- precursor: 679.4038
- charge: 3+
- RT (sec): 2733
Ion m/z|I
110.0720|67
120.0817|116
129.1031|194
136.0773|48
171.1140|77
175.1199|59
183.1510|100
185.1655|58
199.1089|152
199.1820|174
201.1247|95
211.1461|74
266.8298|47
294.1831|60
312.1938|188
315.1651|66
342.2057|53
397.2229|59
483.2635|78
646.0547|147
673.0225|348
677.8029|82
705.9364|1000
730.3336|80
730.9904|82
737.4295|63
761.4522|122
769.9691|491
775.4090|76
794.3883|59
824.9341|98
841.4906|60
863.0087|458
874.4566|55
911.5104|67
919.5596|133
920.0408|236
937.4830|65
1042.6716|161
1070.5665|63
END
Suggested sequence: TPLWQPGTLLAGFRLPLR
Conf.: 0.90
Mods: none | Elemental formula: C97H154N26O22 | Monoisotopic mass: 2035.1731 Da | Precursor mass error: +8.1 ppm | Intensity explained: 56% | Cleavages seen: 6 of 17 | Protein match: Aerobic-type carbon monoxide dehydrogenase, middle subunit CoxM/CutM-like protein (DEACI_0283, A0A8S0X176) | Protein positions: 149-166 | Order not shown by the fragments: T1-P2, P6-L9, L10-L17
Identified fragments: 120.0817: imm F, 171.1140: a2, 175.1199: y1, 183.1510: PL-CO internal, 199.1089: b2, 211.1461: PL internal, 294.1831: b3-H2O, 312.1938: b3, 705.9364: y13(2+), 761.4522: y14-NH3(2+), 769.9691: y14(2+), 863.0087: y15(2+), 919.5596: y16(2+), 1042.6716: y9

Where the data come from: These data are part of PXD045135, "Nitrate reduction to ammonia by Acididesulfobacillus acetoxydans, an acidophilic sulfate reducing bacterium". This sample is of Acididesulfobacillus acetoxydans origin. Recorded for this sample: strain: DSM 29876; material: cells; medium: anoxic basal medium with glycerol and yeast extract; time: mid-exponential phase; treatment: nitrate as electron acceptor (20 mM nitrate). Proteins were cut into peptides with trypsin. Instrument: Orbitrap Exploris 480 (fragmentation by HCD).